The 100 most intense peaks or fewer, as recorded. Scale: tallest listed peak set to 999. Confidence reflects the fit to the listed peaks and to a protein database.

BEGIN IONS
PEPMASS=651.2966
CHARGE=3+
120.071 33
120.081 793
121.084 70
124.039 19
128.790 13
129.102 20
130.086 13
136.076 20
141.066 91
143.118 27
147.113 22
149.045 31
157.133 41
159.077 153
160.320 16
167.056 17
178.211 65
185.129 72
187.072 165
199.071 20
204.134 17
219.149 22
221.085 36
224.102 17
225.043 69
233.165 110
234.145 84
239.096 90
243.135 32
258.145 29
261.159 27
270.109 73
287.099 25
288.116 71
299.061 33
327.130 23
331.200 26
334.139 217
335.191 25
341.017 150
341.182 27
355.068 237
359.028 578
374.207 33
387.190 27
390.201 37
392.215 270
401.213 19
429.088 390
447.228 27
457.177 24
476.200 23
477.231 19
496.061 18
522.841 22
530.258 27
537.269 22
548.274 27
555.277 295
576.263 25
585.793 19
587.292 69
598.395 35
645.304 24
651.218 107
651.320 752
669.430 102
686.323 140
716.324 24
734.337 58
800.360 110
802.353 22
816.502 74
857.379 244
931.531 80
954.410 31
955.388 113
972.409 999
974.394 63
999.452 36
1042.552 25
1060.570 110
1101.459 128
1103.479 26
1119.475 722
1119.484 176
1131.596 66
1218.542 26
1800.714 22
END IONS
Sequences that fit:
1. GEFIESAVFN[Deamidated]GNMYGTSK, 0.99
PTMs: deamidation on N10
Monoisotopic mass: 1950.8669 Da
Error: +0.5 ppm
Cleavages seen: 16 of 17
Protein: guanylate kinase (LOC113496570, A0A7E5VTJ5)
Residues: 70-87
Species: Trichoplusia ni
Neutral mass: 1950.868 Da
Residues the ladder does not order: G1-E2
Peak annotations:
972.409: y9
120.081: immonium F
1119.475: y10
555.277: y5
392.215: y4
857.379: y8
334.139: b3
187.072: b2
159.077: a2
686.323: y6
1101.459: y10-H2O
955.388: y9-NH3
233.165: internal FI-CO
800.360: y7
234.145: y2
121.084: immonium F+i
734.337: b7
390.201: internal EFI
374.207: y4-H2O
243.135: internal IE
954.410: y9-H2O
258.145: internal SAV
387.190: internal ESAV
261.159: internal FI
447.228: b4
548.274: a5
1218.542: y11
287.099: internal N[Deamidated]GN
576.263: b5
335.191: y3
645.304: y12^2
716.324: b7-H2O
147.113: y1
537.269: y5-H2O
129.102: y1-H2O
136.076: immonium Y
477.231: internal FIES
130.086: y1-NH3

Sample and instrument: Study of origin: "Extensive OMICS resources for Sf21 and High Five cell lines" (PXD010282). Species in the dataset: Spodoptera frugiperda and Trichoplusia ni. Digestion enzyme: trypsin. Processing: isotope clusters collapsed and converted to charge 1; other peaks left as measured.